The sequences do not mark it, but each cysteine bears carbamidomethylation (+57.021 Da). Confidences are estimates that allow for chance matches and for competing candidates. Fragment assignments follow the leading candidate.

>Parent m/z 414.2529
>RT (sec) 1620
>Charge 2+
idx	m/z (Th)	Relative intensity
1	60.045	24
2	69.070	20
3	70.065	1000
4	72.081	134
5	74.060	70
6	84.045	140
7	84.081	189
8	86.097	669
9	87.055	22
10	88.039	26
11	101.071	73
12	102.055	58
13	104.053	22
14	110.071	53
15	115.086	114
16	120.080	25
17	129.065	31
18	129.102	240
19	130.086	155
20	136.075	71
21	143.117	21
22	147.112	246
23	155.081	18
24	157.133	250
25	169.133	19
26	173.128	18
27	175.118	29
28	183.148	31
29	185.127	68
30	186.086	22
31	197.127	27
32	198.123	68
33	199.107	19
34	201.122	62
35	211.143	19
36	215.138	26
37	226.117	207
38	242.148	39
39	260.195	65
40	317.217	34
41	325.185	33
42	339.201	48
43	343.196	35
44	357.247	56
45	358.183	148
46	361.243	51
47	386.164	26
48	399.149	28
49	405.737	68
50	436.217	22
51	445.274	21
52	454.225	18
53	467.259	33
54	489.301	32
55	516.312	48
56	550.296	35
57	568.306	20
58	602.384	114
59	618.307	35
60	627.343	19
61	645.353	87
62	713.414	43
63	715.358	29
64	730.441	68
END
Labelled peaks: {"147.112": "y1", "260.195": "y2", "361.243": "y3", "489.301": "y4", "602.384": "y5", "730.441": "y6", "226.117": "b2", "339.201": "b3", "467.259": "b4", "568.306": "b5", "129.102": "y1-H2O", "130.086": "y1-NH3", "713.414": "y6-NH3", "550.296": "b5-H2O", "198.123": "a2", "405.737": "precursor-NH3++", "197.127": "internal-TL-H2O", "215.138": "internal-TL", "242.148": "internal-QI", "325.185": "internal-IQT-H2O", "343.196": "internal-IQT", "70.065": "P immonium", "74.060": "T immonium", "84.045": "Q-NH3 immonium", "84.081": "K-NH3 immonium", "86.097": "L/I immonium", "101.071": "Q immonium"}
Top hit: PQIQTLK (confidence 90%)
Molecular formula: C37H66N10O11
Calculated mass: 826.4913 Da
Precursor error: -0.0 ppm
Neutral mass: 826.491 Da
Residues the ladder does not order: none

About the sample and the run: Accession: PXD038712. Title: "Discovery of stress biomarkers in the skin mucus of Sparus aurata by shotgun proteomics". Species sampled: Sparus aurata. Conditions of this sample: material: skin mucus; treatment: hypoxia. The digest was prepared with trypsin. Recorded on Q Exactive.